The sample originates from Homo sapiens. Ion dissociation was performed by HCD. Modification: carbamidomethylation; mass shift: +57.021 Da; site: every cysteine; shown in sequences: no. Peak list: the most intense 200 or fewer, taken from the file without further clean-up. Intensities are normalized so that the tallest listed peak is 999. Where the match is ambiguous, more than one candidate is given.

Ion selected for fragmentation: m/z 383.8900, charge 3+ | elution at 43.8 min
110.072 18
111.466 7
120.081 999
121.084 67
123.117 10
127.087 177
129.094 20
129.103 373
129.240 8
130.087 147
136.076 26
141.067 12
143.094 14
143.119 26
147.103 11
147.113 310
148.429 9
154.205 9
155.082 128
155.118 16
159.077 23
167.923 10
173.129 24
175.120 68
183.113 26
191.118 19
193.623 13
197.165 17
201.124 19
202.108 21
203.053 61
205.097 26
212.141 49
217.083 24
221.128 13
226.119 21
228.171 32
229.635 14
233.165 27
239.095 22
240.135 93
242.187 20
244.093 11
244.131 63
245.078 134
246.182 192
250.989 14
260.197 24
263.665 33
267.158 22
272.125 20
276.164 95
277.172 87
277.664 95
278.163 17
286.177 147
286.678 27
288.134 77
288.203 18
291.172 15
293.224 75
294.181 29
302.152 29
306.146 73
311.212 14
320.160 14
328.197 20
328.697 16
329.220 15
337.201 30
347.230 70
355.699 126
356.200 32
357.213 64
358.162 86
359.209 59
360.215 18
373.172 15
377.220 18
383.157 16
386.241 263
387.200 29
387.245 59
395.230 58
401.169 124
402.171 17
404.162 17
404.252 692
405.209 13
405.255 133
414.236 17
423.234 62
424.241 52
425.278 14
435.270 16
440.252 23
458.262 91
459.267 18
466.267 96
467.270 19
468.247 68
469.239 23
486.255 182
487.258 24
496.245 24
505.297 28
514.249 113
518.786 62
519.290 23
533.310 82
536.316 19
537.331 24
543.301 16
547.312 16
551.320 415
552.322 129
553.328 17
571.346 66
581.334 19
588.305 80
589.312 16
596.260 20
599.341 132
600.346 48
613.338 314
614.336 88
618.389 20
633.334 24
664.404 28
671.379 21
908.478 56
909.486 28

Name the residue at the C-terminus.
Lysine [K].

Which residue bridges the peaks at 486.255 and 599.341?
The gap equals 113.086 and corresponds to leucine or isoleucine (L/I), which has a residue mass of 113.084.

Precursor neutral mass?
Evaluating 3 × (m/z − 1.00728) gives 1148.648 Da.

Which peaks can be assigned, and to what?
147.113 y1; 246.182 y2; 347.230 y3; 404.252 y4; 551.320 y5; 276.164 y5^2; 664.404 y6; 908.478 y8; 518.786 y9^2; 242.187 b2; 357.213 b3; 486.255 b4; 599.341 b5; 129.103 y1-H2O; 130.087 y1-NH3; 228.171 y2-H2O; 386.241 y4-H2O; 193.623 y4-H2O^2; 533.310 y5-H2O; 267.158 y5-H2O^2; 468.247 b4-H2O; 581.334 b5-H2O; 291.172 b5-H2O^2; 329.220 a3; 458.262 a4; 571.346 a5; 141.067 GT-H2O internal; 159.077 GT internal; 173.129 TV-CO internal; 183.113 TV-H2O internal; 201.124 TV internal; 205.097 FG internal; 217.083 DE-CO internal; 244.131 KD internal; 245.078 DE internal; 288.134 FGT-H2O internal; 306.146 FGT internal; 358.162 DEL internal; 373.172 KDE internal; 120.081 imm(F); 121.084 imm(F)+i; 387.245 y4-H2O+i; 405.255 y4+i; 459.267 a4+i; 487.258 b4+i; 519.290 y9^2+i; 552.322 y5+i; 553.328 y5+2i; 600.346 b5+i; 909.486 y8+i

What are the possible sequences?
IKDELFGTVK
Chance of being right: 0.99
Alternatives: none

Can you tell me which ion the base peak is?
The peak at m/z 120.081 is imm(F): the immonium ion of phenylalanine.